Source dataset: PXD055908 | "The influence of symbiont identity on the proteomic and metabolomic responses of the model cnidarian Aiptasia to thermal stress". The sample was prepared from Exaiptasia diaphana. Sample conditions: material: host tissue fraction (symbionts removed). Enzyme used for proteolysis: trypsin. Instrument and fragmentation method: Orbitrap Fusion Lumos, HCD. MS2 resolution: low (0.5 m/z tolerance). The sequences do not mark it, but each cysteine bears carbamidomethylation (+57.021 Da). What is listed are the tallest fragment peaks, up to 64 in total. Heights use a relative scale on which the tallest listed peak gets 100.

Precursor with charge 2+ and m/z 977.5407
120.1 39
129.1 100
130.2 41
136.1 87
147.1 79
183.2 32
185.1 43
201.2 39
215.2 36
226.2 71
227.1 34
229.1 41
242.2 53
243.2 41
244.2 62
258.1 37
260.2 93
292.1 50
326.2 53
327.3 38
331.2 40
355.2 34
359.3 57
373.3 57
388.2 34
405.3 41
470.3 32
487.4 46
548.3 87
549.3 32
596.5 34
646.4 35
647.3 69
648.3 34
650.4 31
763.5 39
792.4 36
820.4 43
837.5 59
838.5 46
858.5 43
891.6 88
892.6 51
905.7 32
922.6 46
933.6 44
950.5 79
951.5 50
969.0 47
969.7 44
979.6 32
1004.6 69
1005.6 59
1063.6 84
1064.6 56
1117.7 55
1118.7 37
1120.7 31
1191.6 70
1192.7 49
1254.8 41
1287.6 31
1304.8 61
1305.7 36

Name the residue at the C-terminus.
Lysine [K].

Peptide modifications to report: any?
No reportable modification.

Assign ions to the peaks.
* 147.1 = y1 +K
* 260.2 = y2 +I
* 359.3 = y3 +V
* 487.4 = y4 +Q
* 650.4 = y5 +Y
* 763.5 = y6 +L
* 891.6 = y8 +GA
* 1004.6 = y9 +I
* 1117.7 = y10 +L
* 1254.8 = y11 +H
* 905.7 = y16++
* 244.2 = b3 +GSV
* 373.3 = b4 +E
* 837.5 = b8
* 950.5 = b9 +L
* 1063.6 = b10 +I
* 1120.7 = b11 +G
* 1191.6 = b12 +A
* 1304.8 = b13 +L
* 129.1 = y1-H2O
* 226.2 = b3-H2O
* 355.2 = b4-H2O
* 820.4 = b8-NH3
* 969.0 = parent-H2O++
* 136.1 = imm Y
* 892.6 = y8 iso1
* 951.5 = b9 iso1
* 1064.6 = b10 iso1
* 1118.7 = y10 iso1
* 1192.7 = b12 iso1
* 1305.7 = b13 iso1

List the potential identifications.
* GSVEVNNHLIGALYQVIK: 99%

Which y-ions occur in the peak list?
y1, y2, y3, y4, y5, y6, y8, y9, y10, y11 and y16.

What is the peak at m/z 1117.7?
m/z 1117.7 is y10: the last 10 residues (LIGALYQVIK), charge 1+.

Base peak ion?
m/z 129.1 = y1-H2O; the last residue (K), charge 1+ after loss of water.

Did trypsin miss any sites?
Zero missed sites.